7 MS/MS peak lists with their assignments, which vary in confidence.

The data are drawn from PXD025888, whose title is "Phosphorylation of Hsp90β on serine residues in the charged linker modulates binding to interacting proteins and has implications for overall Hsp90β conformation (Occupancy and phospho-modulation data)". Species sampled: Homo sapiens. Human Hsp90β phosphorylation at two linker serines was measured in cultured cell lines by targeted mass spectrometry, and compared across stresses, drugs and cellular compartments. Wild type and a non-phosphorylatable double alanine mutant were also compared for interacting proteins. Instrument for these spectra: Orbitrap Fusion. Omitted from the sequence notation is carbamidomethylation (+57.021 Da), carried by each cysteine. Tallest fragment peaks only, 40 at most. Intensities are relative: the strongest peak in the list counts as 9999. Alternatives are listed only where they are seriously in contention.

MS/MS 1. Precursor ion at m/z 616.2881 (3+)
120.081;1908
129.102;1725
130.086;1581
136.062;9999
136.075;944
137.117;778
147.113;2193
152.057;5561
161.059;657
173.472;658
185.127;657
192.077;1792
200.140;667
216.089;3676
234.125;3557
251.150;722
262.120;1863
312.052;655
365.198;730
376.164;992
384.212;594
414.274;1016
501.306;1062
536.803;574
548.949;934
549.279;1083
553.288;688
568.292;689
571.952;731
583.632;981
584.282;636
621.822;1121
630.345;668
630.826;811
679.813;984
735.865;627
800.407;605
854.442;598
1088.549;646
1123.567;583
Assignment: NFNIHS[Phospho]SISHESPAVK
Estimated probability: 0.45
Lower-ranked matches: NFNIHSS[Phospho]ISHESPAVK, probability 0.45; NFNIHSSIS[Phospho]HESPAVK, probability 0.10
Peak identities, assuming the first:
120.081;1908 (immonium F)
129.102;1725 (y1-18)
130.086;1581 (y1-17)
136.062;9999 (unassigned)
136.075;944 (unassigned)
137.117;778 (unassigned)
147.113;2193 (y1)
152.057;5561 (unassigned)
161.059;657 (unassigned)
173.472;658 (unassigned)
185.127;657 (unassigned)
192.077;1792 (unassigned)
200.140;667 (unassigned)
216.089;3676 (unassigned)
234.125;3557 (a2)
251.150;722 (unassigned)
262.120;1863 (b2)
312.052;655 (unassigned)
365.198;730 (NIH internal)
376.164;992 (b3)
384.212;594 (y7^2)
414.274;1016 (y4)
501.306;1062 (y5)
536.803;574 (unassigned)
548.949;934 (unassigned)
549.279;1083 (unassigned)
553.288;688 (unassigned)
568.292;689 (unassigned)
571.952;731 (unassigned)
583.632;981 (parent-98^3)
584.282;636 (unassigned)
621.822;1121 (unassigned)
630.345;668 (y6)
630.826;811 (y12-98^2)
679.813;984 (y12^2)
735.865;627 (unassigned)
800.407;605 (unassigned)
854.442;598 (y8)
1088.549;646 (unassigned)
1123.567;583 (unassigned)

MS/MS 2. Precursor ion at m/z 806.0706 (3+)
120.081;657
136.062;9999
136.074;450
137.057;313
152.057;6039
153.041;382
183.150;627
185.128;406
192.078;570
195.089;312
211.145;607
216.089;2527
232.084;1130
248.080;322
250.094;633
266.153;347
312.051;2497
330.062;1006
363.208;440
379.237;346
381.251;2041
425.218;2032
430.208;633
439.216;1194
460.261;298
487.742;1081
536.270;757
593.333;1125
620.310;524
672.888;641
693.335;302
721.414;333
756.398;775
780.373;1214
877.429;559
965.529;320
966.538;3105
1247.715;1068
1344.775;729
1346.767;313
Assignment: HGLTSGSAS[Phospho]PPPPALPLYPDPVR[Label:13C(6)15N(4)]
Estimated probability: 0.75
Lower-ranked matches: HGLTSGS[Phospho]ASPPPPALPLYPDPVR[Label:13C(6)15N(4)], probability 0.10; HGLTS[Phospho]GSASPPPPALPLYPDPVR[Label:13C(6)15N(4)], probability 0.05
Peak identities, assuming the first:
120.081;657 (unassigned)
136.062;9999 (unassigned)
136.074;450 (unassigned)
137.057;313 (unassigned)
152.057;6039 (unassigned)
153.041;382 (unassigned)
183.150;627 (unassigned)
185.128;406 (y1)
192.078;570 (unassigned)
195.089;312 (b2)
211.145;607 (unassigned)
216.089;2527 (unassigned)
232.084;1130 (unassigned)
248.080;322 (unassigned)
250.094;633 (unassigned)
266.153;347 (PPA internal)
312.051;2497 (unassigned)
330.062;1006 (unassigned)
363.208;440 (PPPA internal)
379.237;346 (PPAL internal)
381.251;2041 (y3)
425.218;2032 (unassigned)
430.208;633 (unassigned)
439.216;1194 (b10-98^2)
460.261;298 (PPPPA internal)
487.742;1081 (b11-98^2)
536.270;757 (b12-98^2)
593.333;1125 (y5)
620.310;524 (b14-98^2)
672.888;641 (y12^2)
693.335;302 (b8-18)
721.414;333 (y13^2)
756.398;775 (y6)
780.373;1214 (b9-98)
877.429;559 (b10-98)
965.529;320 (unassigned)
966.538;3105 (y8)
1247.715;1068 (y11)
1344.775;729 (y12)
1346.767;313 (unassigned)

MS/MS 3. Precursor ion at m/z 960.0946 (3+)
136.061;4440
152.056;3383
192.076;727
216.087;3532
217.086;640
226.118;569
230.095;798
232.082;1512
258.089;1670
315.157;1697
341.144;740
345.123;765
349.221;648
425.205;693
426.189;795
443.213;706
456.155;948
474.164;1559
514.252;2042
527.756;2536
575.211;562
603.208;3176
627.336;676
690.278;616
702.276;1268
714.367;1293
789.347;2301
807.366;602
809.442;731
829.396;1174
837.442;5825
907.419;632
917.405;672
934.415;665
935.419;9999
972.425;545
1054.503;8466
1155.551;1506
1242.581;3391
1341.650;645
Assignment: R[Label:13C(6)15N(4)]IS[Phospho]SSSVQPCSEEVSTPQDSLAQCK[Label:13C(6)15N(2)]
Estimated probability: 0.45
Lower-ranked matches: R[Label:13C(6)15N(4)]ISS[Phospho]SSVQPCSEEVSTPQDSLAQCK[Label:13C(6)15N(2)], probability 0.30; R[Label:13C(6)15N(4)]ISSS[Phospho]SVQPCSEEVSTPQDSLAQCK[Label:13C(6)15N(2)], probability 0.20; R[Label:13C(6)15N(4)]ISSSS[Phospho]VQPCSEEVSTPQDSLAQCK[Label:13C(6)15N(2)], probability 0.05
Peak identities, assuming the first:
136.061;4440 (unassigned)
152.056;3383 (unassigned)
192.076;727 (unassigned)
216.087;3532 (unassigned)
217.086;640 (unassigned)
226.118;569 (QP internal)
230.095;798 (PC-28 internal)
232.082;1512 (unassigned)
258.089;1670 (PC internal)
315.157;1697 (y2)
341.144;740 (PQD internal)
345.123;765 (PCS internal)
349.221;648 (b3-98)
425.205;693 (y3-18)
426.189;795 (y3-17)
443.213;706 (y3)
456.155;948 (unassigned)
474.164;1559 (PCSE internal)
514.252;2042 (y4)
527.756;2536 (y9^2)
575.211;562 (unassigned)
603.208;3176 (PCSEE internal)
627.336;676 (y5)
690.278;616 (b6-18)
702.276;1268 (PCSEEV internal)
714.367;1293 (y6)
789.347;2301 (b7-18)
807.366;602 (b7)
809.442;731 (unassigned)
829.396;1174 (y7)
837.442;5825 (b8-98)
907.419;632 (a8)
917.405;672 (b8-18)
934.415;665 (unassigned)
935.419;9999 (b8)
972.425;545 (y17^2)
1054.503;8466 (y9)
1155.551;1506 (y10)
1242.581;3391 (y11)
1341.650;645 (y12)

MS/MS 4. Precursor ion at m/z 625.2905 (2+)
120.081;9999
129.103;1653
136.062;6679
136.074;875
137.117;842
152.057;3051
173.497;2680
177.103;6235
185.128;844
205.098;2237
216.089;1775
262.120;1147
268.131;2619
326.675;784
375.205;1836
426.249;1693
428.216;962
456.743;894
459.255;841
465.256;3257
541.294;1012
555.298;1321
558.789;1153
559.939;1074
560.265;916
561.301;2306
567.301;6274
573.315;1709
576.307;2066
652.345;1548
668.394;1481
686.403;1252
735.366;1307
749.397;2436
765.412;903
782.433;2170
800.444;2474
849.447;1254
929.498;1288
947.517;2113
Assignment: GFFNLNRSS[Phospho]K
Estimated probability: 0.75
Lower-ranked matches: GFFNLNRS[Phospho]SK, probability 0.25
Peak identities, assuming the first:
120.081;9999 (immonium F)
129.103;1653 (y1-18)
136.062;6679 (unassigned)
136.074;875 (unassigned)
137.117;842 (unassigned)
152.057;3051 (unassigned)
173.497;2680 (unassigned)
177.103;6235 (a2)
185.128;844 (unassigned)
205.098;2237 (b2)
216.089;1775 (unassigned)
262.120;1147 (unassigned)
268.131;2619 (unassigned)
326.675;784 (unassigned)
375.205;1836 (FNL internal)
426.249;1693 (unassigned)
428.216;962 (unassigned)
456.743;894 (unassigned)
459.255;841 (y4-98)
465.256;3257 (unassigned)
541.294;1012 (unassigned)
555.298;1321 (unassigned)
558.789;1153 (unassigned)
559.939;1074 (unassigned)
560.265;916 (unassigned)
561.301;2306 (b5-18)
567.301;6274 (unassigned)
573.315;1709 (y5-98)
576.307;2066 (parent-98^2)
652.345;1548 (unassigned)
668.394;1481 (unassigned)
686.403;1252 (y6-98)
735.366;1307 (unassigned)
749.397;2436 (unassigned)
765.412;903 (unassigned)
782.433;2170 (unassigned)
800.444;2474 (y7-98)
849.447;1254 (b7)
929.498;1288 (unassigned)
947.517;2113 (y8-98)

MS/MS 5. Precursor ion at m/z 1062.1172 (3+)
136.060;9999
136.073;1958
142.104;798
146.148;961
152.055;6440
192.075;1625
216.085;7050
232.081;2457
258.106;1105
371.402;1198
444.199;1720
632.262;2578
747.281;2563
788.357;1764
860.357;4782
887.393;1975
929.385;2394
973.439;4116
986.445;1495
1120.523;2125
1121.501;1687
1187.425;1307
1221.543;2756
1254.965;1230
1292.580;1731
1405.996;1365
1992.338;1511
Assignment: none found

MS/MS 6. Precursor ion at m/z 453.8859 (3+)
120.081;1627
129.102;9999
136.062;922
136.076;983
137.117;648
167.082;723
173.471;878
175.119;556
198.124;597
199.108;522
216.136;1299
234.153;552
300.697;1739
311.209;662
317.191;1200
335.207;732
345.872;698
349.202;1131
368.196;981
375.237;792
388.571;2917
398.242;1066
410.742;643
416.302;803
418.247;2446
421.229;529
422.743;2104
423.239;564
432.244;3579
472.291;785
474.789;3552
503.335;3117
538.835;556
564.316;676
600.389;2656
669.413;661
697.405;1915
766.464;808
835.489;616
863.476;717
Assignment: SKLS[Phospho]PS[Phospho]PSLRK
Estimated probability: 0.95
Lower-ranked matches: S[Phospho]KLSPS[Phospho]PSLRK, probability 0.05
Peak identities, assuming the first:
120.081;1627 (unassigned)
129.102;9999 (y1-18)
136.062;922 (unassigned)
136.076;983 (unassigned)
137.117;648 (unassigned)
167.082;723 (unassigned)
173.471;878 (unassigned)
175.119;556 (unassigned)
198.124;597 (b2-18)
199.108;522 (b2-17)
216.136;1299 (b2)
234.153;552 (unassigned)
300.697;1739 (y5^2)
311.209;662 (b3-18)
317.191;1200 (unassigned)
335.207;732 (y6-98^2)
345.872;698 (unassigned)
349.202;1131 (unassigned)
368.196;981 (unassigned)
375.237;792 (unassigned)
388.571;2917 (unassigned)
398.242;1066 (b4-98)
410.742;643 (unassigned)
416.302;803 (y3)
418.247;2446 (unassigned)
421.229;529 (parent-98^3)
422.743;2104 (unassigned)
423.239;564 (unassigned)
432.244;3579 (unassigned)
472.291;785 (unassigned)
474.789;3552 (unassigned)
503.335;3117 (y4)
538.835;556 (unassigned)
564.316;676 (unassigned)
600.389;2656 (y5)
669.413;661 (y6-98)
697.405;1915 (unassigned)
766.464;808 (y7-98)
835.489;616 (unassigned)
863.476;717 (unassigned)

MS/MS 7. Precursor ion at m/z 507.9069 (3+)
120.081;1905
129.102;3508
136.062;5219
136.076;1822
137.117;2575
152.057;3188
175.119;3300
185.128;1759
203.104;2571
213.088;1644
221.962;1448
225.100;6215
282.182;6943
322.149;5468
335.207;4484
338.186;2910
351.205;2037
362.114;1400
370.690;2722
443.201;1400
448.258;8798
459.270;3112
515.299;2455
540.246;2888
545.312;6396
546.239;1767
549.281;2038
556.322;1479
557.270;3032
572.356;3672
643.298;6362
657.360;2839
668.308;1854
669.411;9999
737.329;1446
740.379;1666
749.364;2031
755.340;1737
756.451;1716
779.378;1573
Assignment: SHISDQSPLSS[Phospho]KR
Estimated probability: 0.50
Lower-ranked matches: SHISDQSPLS[Phospho]SKR, probability 0.45
Peak identities, assuming the first:
120.081;1905 (unassigned)
129.102;3508 (unassigned)
136.062;5219 (unassigned)
136.076;1822 (unassigned)
137.117;2575 (unassigned)
152.057;3188 (unassigned)
175.119;3300 (y1)
185.128;1759 (unassigned)
203.104;2571 (unassigned)
213.088;1644 (unassigned)
221.962;1448 (unassigned)
225.100;6215 (b2)
282.182;6943 (unassigned)
322.149;5468 (unassigned)
335.207;4484 (y6-98^2)
338.186;2910 (b3)
351.205;2037 (unassigned)
362.114;1400 (unassigned)
370.690;2722 (unassigned)
443.201;1400 (unassigned)
448.258;8798 (unassigned)
459.270;3112 (y4-98)
515.299;2455 (unassigned)
540.246;2888 (b5)
545.312;6396 (unassigned)
546.239;1767 (unassigned)
549.281;2038 (unassigned)
556.322;1479 (unassigned)
557.270;3032 (unassigned)
572.356;3672 (y5-98)
643.298;6362 (unassigned)
657.360;2839 (unassigned)
668.308;1854 (b6)
669.411;9999 (y6-98)
737.329;1446 (b7-18)
740.379;1666 (unassigned)
749.364;2031 (unassigned)
755.340;1737 (b7)
756.451;1716 (y7-98)
779.378;1573 (unassigned)